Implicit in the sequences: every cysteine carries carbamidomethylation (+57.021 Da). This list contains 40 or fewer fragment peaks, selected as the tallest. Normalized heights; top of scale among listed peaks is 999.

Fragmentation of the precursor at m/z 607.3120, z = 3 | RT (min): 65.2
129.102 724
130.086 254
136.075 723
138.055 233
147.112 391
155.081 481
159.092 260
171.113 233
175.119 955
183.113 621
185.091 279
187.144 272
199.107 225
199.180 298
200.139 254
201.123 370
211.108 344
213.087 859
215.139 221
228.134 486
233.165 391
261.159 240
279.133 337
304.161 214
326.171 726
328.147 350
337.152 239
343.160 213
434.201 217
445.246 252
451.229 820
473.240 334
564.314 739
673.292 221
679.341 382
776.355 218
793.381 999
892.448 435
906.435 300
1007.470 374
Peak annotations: y1-H2O at 129.102, y1-NH3 at 130.086, imm Y at 136.075, y1 at 147.112, a2 at 200.139, b2-NH3 at 211.108, b2 at 228.134, y8 at 906.435, y9 at 1007.470
Possible identities:
1) LNPDLFITGSYDHTVK | fairly high, 90%
Modified residues: none | Elemental formula: C83H126N20O26 | Calculated mass: 1818.9152 Da | Explained intensity: 23% | Protein match: U3 small nucleolar RNA-associated protein 15 homolog (UTP15, Q8TED0) | Species: Homo sapiens | Precursor neutral mass: 1818.914 Da

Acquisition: Sample source (organism): Homo sapiens. Sample details: strain: UM-UC-3; material: cultured cells; genotype: HDAC5 overexpression (lentiviral); health: urothelial carcinoma; medium: DMEM GlutaMAX with 10% fetal calf serum. The proteins underwent trypsin digestion. Instrument: Q Exactive; fragmentation: HCD.